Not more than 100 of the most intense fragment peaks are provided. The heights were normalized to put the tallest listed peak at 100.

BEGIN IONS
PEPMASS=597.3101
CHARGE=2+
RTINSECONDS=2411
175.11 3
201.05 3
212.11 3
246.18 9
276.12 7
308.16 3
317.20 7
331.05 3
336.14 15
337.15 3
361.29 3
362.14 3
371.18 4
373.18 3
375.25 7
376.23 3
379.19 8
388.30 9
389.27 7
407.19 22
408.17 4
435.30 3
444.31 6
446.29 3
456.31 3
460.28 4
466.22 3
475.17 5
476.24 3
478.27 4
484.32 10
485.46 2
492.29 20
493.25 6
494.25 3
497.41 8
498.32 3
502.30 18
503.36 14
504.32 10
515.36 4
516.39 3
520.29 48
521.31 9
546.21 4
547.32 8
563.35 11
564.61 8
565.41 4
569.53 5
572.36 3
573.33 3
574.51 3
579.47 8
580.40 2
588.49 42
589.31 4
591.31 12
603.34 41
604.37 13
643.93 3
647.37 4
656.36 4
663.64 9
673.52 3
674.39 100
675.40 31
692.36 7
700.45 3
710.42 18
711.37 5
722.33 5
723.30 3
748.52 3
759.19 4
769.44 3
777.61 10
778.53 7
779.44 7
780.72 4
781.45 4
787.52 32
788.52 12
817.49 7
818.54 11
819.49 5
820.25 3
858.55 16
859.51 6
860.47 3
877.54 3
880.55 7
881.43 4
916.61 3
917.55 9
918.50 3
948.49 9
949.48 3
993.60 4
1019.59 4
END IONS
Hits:
1. MGFAIATNAAAR, confident, 99%
Modifications: none
Molecular formula: C51H84N16O15S
Theoretical neutral mass: 1192.6023 Da
Precursor mass error: +2.8 ppm
Matched intensity: 61%
Cleavages seen: 9 of 11
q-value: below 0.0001
Source protein: Coenzyme A biosynthesis bifunctional protein CoaBC (coaBC, A0A9X5LV05)
Protein positions: 218-229
Species: Cutibacterium granulosum
Residues the ladder does not order: M1-F3
Fragment ions: 175.11: y_1; 246.18: y_2; 308.16: a_3; 317.20: y_3; 336.14: b_3; 379.19: a_4; 388.30: y_4; 407.19: b_4; 408.17: b_4 13C; 484.32: y_5-H2O; 485.46: y_5-H2O 13C; 492.29: a_5; 502.30: y_5 or b_5-H2O; 520.29: b_5; 521.31: b_5 13C; 563.35: a_6; 573.33: b_6-H2O; 588.49: parent-H2O++; 591.31: b_6; 603.34: y_6; 604.37: y_6 13C; 656.36: y_7-H2O; 674.39: y_7; 675.40: y_7 13C; 692.36: b_7; 769.44: y_8-H2O; 787.52: y_8; 788.52: y_8 13C; 858.55: y_9; 877.54: b_9; 948.49: b_10; 949.48: b_10 13C; 1019.59: b_11

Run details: The sample material stems from Cutibacterium granulosum DSM 20700. Protease for the digest: trypsin. Mass spectrometer Orbitrap Fusion Lumos, fragmentation CID. MS2 resolution: low (0.5 m/z tolerance).